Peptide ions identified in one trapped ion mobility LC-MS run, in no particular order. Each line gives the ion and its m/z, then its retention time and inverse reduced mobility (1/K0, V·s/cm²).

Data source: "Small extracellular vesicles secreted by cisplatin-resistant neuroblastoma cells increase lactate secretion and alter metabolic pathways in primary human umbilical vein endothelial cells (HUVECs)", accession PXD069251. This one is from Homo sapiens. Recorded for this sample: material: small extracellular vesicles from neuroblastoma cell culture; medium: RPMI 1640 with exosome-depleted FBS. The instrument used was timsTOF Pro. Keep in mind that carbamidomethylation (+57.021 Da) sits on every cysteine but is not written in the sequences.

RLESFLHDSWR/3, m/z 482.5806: 26.4 min, 1/K0 0.814
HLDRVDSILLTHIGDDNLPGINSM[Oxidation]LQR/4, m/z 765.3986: 41.5 min, 1/K0 0.941
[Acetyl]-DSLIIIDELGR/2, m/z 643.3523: 52.9 min, 1/K0 0.949
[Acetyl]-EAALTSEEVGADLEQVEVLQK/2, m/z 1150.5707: 48.0 min, 1/K0 1.302
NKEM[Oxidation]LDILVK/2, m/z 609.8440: 23.3 min, 1/K0 0.920
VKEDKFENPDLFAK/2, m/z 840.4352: 22.9 min, 1/K0 1.071
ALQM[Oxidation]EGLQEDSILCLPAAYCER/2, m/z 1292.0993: 45.3 min, 1/K0 1.313
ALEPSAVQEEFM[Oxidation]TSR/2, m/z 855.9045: 30.7 min, 1/K0 1.070
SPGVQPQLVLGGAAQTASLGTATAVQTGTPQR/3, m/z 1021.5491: 41.8 min, 1/K0 1.230
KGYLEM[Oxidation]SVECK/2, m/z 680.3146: 14.0 min, 1/K0 0.977
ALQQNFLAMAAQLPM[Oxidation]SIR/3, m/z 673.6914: 52.6 min, 1/K0 0.968
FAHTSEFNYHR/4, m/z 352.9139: 13.0 min, 1/K0 0.691
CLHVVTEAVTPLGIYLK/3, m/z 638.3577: 43.7 min, 1/K0 0.961
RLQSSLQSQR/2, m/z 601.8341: 9.6 min, 1/K0 0.919
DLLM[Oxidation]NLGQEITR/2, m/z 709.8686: 44.1 min, 1/K0 0.973
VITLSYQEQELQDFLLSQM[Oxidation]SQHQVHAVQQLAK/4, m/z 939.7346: 47.3 min, 1/K0 1.104
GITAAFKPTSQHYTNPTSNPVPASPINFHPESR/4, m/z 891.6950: 32.0 min, 1/K0 1.051
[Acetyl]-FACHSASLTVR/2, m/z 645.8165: 25.4 min, 1/K0 0.966
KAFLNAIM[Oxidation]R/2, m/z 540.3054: 19.4 min, 1/K0 0.871
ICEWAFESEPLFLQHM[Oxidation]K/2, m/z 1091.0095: 43.4 min, 1/K0 1.247
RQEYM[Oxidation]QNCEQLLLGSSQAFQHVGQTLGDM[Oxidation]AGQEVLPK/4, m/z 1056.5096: 45.1 min, 1/K0 1.215
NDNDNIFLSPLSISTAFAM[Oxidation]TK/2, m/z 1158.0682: 56.1 min, 1/K0 1.267
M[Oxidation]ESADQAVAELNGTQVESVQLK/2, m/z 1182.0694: 35.5 min, 1/K0 1.252
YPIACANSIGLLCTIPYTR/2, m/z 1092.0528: 47.9 min, 1/K0 1.232
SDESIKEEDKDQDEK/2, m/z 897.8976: 7.9 min, 1/K0 1.028
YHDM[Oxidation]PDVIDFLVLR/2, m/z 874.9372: 48.6 min, 1/K0 1.084
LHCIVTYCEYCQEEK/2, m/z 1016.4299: 23.0 min, 1/K0 1.133
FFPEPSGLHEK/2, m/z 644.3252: 23.3 min, 1/K0 0.965
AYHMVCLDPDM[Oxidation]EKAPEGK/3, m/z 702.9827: 21.2 min, 1/K0 0.942
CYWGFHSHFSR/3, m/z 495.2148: 21.5 min, 1/K0 0.779
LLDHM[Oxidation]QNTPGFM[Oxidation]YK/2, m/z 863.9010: 21.7 min, 1/K0 1.076
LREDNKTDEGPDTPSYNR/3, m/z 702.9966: 11.2 min, 1/K0 0.858
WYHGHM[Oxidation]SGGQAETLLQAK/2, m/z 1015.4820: 19.0 min, 1/K0 1.192
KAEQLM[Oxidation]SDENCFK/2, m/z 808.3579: 13.6 min, 1/K0 1.037
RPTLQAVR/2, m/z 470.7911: 10.6 min, 1/K0 0.828
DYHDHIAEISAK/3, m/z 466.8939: 15.5 min, 1/K0 0.794
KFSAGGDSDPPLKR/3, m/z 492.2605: 11.5 min, 1/K0 0.792
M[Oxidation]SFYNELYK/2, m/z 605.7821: 28.5 min, 1/K0 0.922
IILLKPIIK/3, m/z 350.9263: 32.9 min, 1/K0 0.740
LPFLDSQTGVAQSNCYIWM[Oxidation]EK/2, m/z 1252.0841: 45.6 min, 1/K0 1.308
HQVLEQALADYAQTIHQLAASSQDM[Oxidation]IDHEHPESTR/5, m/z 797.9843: 48.0 min, 1/K0 1.037
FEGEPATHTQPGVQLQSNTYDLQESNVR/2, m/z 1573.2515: 29.1 min, 1/K0 1.347
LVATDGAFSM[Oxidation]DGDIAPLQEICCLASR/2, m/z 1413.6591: 53.0 min, 1/K0 1.373
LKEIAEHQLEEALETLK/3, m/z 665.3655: 39.4 min, 1/K0 0.885
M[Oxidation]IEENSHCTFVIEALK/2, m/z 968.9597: 32.1 min, 1/K0 1.195
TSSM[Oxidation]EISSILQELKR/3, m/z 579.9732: 39.5 min, 1/K0 0.863
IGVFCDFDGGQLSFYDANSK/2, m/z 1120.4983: 48.3 min, 1/K0 1.204
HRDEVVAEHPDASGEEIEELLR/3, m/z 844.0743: 32.0 min, 1/K0 0.951
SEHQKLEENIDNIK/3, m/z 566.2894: 15.4 min, 1/K0 0.834
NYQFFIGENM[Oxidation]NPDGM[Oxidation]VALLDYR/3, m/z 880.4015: 48.6 min, 1/K0 0.951
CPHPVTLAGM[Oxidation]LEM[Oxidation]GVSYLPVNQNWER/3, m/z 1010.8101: 46.2 min, 1/K0 1.035
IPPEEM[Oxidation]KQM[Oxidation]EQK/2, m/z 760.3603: 9.1 min, 1/K0 1.016
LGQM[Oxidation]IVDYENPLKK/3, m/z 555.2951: 28.2 min, 1/K0 0.811
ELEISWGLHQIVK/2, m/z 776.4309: 40.5 min, 1/K0 1.096
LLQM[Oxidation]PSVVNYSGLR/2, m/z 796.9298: 33.2 min, 1/K0 1.034
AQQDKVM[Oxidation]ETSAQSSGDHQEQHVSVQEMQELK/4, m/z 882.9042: 18.8 min, 1/K0 1.016